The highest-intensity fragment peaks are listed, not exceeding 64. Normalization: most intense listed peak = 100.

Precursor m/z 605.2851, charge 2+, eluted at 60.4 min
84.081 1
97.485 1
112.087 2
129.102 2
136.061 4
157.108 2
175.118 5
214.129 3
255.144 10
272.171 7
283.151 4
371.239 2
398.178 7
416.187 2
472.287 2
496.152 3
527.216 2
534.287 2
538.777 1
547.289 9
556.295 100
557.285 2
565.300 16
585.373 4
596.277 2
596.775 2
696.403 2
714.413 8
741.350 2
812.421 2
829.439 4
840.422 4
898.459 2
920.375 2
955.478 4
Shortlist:
* RGS[Phospho]DELTVPR	99%
Modifications: phosphorylation on S3
Precursor mass error: +0.5 ppm
Intensity explained: 80%
Precursor neutral mass: 1208.556 Da
Residues whose order the peaks leave open: R1-G2
Peak labels: 175.118 -> y1; 272.171 -> y2; 371.239 -> y3; 472.287 -> y4; 585.373 -> y5; 714.413 -> y6; 829.439 -> y7; 214.129 -> b2; 496.152 -> b4; 157.108 -> y1-H2O; 255.144 -> y2-NH3; 696.403 -> y6-H2O; 898.459 -> y8-H3PO4; 955.478 -> y9-H3PO4; 283.151 -> b3-H3PO4; 398.178 -> b4-H3PO4; 527.216 -> b5-H3PO4; 741.350 -> b7-H3PO4; 840.422 -> b8-H3PO4; 556.295 -> precursor-H3PO4^2+; 596.277 -> precursor-H2O^2+; 596.775 -> precursor-NH3^2+; 112.087 -> Imm-R-NH3

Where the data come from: Species in the dataset: Macaca mulatta and Rattus norvegicus. Proteolysis was carried out with trypsin. Note that the instrument was Q Exactive.